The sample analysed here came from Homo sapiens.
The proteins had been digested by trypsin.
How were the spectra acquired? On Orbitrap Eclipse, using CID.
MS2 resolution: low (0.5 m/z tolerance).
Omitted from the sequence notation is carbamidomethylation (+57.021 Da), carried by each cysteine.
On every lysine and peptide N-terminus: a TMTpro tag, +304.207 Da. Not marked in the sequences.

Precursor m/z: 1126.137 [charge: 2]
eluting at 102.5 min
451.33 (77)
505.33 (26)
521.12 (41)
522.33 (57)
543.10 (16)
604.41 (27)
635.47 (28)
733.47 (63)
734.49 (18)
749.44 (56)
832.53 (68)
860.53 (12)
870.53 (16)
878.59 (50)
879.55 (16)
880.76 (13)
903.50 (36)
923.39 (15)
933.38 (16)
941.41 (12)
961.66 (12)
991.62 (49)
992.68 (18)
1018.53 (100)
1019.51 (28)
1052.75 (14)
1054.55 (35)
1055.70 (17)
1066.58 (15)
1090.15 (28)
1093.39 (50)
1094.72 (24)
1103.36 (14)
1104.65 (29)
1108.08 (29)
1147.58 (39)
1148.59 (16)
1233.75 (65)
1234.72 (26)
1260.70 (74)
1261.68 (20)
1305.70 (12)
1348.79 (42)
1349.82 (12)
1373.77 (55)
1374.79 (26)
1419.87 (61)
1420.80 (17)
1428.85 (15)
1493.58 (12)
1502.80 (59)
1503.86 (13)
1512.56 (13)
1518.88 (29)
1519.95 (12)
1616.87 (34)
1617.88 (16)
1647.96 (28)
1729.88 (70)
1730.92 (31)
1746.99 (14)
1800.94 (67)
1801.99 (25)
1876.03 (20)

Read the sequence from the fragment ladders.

The 2+ precursor ion, m/z 1126.137, has neutral mass 2250.259 Da.

Beginning at water plus a proton (19.018), read the y ions from the C-terminus:
y1 451.33: +432.31 = K(+304.21)
y2 522.33: +71.00 = A
y3 635.47: +113.14 = L/I
y4 749.44: +113.97 = N
y5 878.59: +129.15 = E
y6 991.62: +113.03 = L/I
y7 1104.65: +113.03 = L/I
y8 1233.75: +129.10 = E
y9 1348.79: +115.04 = D
y10 1419.87: +71.08 = A
y11 1518.88: +99.01 = V
y12 1647.96: +129.08 = E
y13 1746.99: +99.03 = V
y14 1876.03: +129.04 = E
From the last y ion to the whole peptide (MH+): 375.24 = A with the terminal +304.21

b ions, from the N-terminus, starting at a proton (1.007):
b2 505.33: +504.32 = a gap consistent with A + E, or L/I + S, or T + V, after taking off the terminal +304.21
b3 604.41: +99.08 = V
b4 733.47: +129.06 = E
b5 832.53: +99.06 = V
b6 903.50: +70.97 = A
b7 1018.53: +115.03 = D
b8 1147.58: +129.05 = E
b9 1260.70: +113.12 = L/I
b10 1373.77: +113.07 = L/I
b11 1502.80: +129.03 = E
b12 1616.87: +114.07 = N
b13 1729.88: +113.01 = L/I
b14 1800.94: +71.06 = A
What remains between the final b ion and the whole peptide (MH+, less water)? 432.32 = K(+304.21)

It matches AEVEVADELLENLAK, which is 2250.260 Da by calculation. The steps do not tell L from I, so the letters chosen there are not shown by the ladders.

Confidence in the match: 0.99
Fragment annotation:
- y1, 451.33
- b2, 505.33
- y2, 522.33
- b3, 604.41
- y3, 635.47
- b4, 733.47
- b4+i, 734.49
- y4, 749.44
- b5, 832.53
- y5-H2O, 860.53
- y5, 878.59
- y5+i, 879.55
- b6, 903.50
- y6, 991.62
- y6+i, 992.68
- b7, 1018.53
- b7+i, 1019.51
- y7, 1104.65
- b8, 1147.58
- b8+i, 1148.59
- y8, 1233.75
- y8+i, 1234.72
- b9, 1260.70
- b9+i, 1261.68
- y9, 1348.79
- y9+i, 1349.82
- b10, 1373.77
- b10+i, 1374.79
- y10, 1419.87
- y10+i, 1420.80
- b11, 1502.80
- b11+i, 1503.86
- y11, 1518.88
- y11+i, 1519.95
- b12, 1616.87
- b12+i, 1617.88
- y12, 1647.96
- b13, 1729.88
- b13+i, 1730.92
- y13, 1746.99
- b14, 1800.94
- b14+i, 1801.99
- y14, 1876.03